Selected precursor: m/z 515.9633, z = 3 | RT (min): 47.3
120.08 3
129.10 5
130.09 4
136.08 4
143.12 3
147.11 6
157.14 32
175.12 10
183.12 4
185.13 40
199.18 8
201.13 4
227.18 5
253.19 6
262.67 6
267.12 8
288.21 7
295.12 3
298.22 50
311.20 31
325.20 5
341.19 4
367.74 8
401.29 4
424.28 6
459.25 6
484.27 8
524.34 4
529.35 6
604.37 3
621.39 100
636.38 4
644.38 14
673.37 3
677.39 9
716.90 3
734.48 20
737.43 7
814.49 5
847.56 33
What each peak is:
imm F 120.08
y1-NH3 130.09
imm Y 136.08
y1 147.11
y5 673.37
b5 677.39
y11^2 716.90
Matches:
#1 LYRPFPVEHFLK (confidence 90%)
Modified residues: none | Molecular formula: C77H112N18O16 | Calculated monoisotopic mass: 1544.8504 Da | Precursor mass error: +11.4 ppm | Intensity explained: 7% | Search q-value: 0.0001 | Protein match: Pyruvate:ferredoxin (Flavodoxin) oxidoreductase (nifJ, A0AAW9JV02) | Position in protein: 303-314 | Taxon: Carnobacterium maltaromaticum | Neutral mass: 1544.868 Da

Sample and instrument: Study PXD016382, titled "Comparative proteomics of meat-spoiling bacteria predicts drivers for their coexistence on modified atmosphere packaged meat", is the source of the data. The sample: material: bacterial cells; medium: meat simulation medium; time: exponential growth phase. The enzyme used for digestion was trypsin. Mass spectrometer: Q Exactive HF-X. Fragmentation method: HCD.